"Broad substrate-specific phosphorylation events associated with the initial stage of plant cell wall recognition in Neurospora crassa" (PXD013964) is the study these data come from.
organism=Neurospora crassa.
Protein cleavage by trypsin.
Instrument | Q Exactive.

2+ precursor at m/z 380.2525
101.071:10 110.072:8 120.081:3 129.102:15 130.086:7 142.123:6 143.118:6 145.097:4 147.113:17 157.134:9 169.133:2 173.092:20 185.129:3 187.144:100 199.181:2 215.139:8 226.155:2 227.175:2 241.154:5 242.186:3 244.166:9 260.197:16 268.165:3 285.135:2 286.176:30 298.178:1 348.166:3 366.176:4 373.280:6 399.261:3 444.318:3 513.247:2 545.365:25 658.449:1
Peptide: TITALLK
Assignment confidence: very high, 99%
Precursor mass error: +0.3 ppm
Explained intensity: 82%
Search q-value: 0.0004
Species: Neurospora crassa
Observed mass: 758.490 Da
Annotation:
* 147.11 = y(1)
* 260.20 = y(2)
* 373.28 = y(3)
* 444.32 = y(4)
* 545.37 = y(5)
* 658.45 = y(6)
* 215.14 = b(2)
* 129.10 = y(1)-18
* 130.09 = y(1)-17
* 242.19 = y(2)-18
* 298.18 = b(3)-18
* 187.14 = a(2)
* 145.10 = TA-28 internal
* 157.13 = AL-28 internal
* 173.09 = TA internal
* 185.13 = AL internal
* 199.18 = LL-28 internal
* 227.18 = LL internal
* 268.17 = ITA-18 internal
* 286.18 = ITA internal
* 399.26 = ITAL internal